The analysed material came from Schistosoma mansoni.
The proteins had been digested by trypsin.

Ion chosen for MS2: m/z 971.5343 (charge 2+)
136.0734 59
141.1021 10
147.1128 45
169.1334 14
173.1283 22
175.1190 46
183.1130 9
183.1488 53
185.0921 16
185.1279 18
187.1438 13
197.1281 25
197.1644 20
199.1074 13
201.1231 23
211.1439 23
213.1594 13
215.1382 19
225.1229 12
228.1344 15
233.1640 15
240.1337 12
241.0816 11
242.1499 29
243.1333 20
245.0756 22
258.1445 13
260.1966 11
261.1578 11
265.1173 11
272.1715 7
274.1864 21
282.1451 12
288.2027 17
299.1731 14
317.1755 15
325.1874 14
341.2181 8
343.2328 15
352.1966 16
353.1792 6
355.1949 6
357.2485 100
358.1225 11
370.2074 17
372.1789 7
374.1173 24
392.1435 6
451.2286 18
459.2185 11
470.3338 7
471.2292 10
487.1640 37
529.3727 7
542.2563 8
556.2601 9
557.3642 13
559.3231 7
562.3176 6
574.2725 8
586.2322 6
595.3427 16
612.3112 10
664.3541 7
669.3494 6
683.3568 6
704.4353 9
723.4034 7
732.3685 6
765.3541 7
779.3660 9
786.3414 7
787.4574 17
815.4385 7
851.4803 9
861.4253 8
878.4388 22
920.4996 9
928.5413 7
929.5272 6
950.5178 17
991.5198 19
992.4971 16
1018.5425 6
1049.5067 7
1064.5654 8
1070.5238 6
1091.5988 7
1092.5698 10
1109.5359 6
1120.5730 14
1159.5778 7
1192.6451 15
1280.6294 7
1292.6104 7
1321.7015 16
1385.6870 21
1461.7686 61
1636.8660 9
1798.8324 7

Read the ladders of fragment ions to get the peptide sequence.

The neutral mass calculated from the precursor m/z 971.5343 and charge 2+ is 1941.054 Da.

y series, C-terminal residue first, counted from water plus a proton (19.018):
y1 147.1128: +128.0950 = K
y2 260.1966: +113.0838 = L/I
y3 357.2485: +97.0519 = P
y4 470.3338: +113.0853 = L/I
y6 704.4353: +234.1015 = a gap (could be A + Y, or F + S, or H + P, in either order)
y7 851.4803: +147.0450 = M(+15.99)
Subtracting the last y ion from MH+: 1090.58 = a gap of unknown composition

Take a proton (1.007) as the start and read the b series from the N-terminus:
b ion 343.2328: +342.2255 = a gap of unknown composition
b ion 557.3642: +214.1314 = a gap (could be L/I + T, in either order)
b ion 815.4385: +258.0743 = tentatively E + E
b ion 928.5413: +113.1028 = L/I
b ion 1091.5988: +163.0575 = Y
b ion 1385.6870: +294.0882 = a gap (could be F + M(+15.99), or M + Y, or M(+15.99) + M(+15.99), in either order)

The complement of y 704.4353 lies 147.05 from b 1385.6870: F
The complement of y 470.3338 lies 87.05 from b 1385.6870: S

Sequence with mass gaps: [gap 342.2255][gap 214.1314][gap 258.0743]LYM(ox)FSLPLK. Any L could be I.

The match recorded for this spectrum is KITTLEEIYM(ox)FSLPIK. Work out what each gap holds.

342.2255 = KIT (calculated 342.227)
214.1314 = TL (calculated 214.132)
258.0743 = EE (calculated 258.085)
Whole peptide: calculated 1941.053 Da, measured 1941.054.

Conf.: secure
Fragment ions: y1 = 147.11 | y2 = 260.20 | y3 = 357.25 | y4 = 470.33 | y6 = 704.44 | y7 = 851.48 | b3 = 343.23 | b5 = 557.36 | b7 = 815.44 | b8 = 928.54 | b9 = 1091.60 | b11 = 1385.69 | y11-CH4SO = 1321.70 | a5 = 529.37 | a7 = 787.46 | internal LEE = 372.18 | immonium Y = 136.07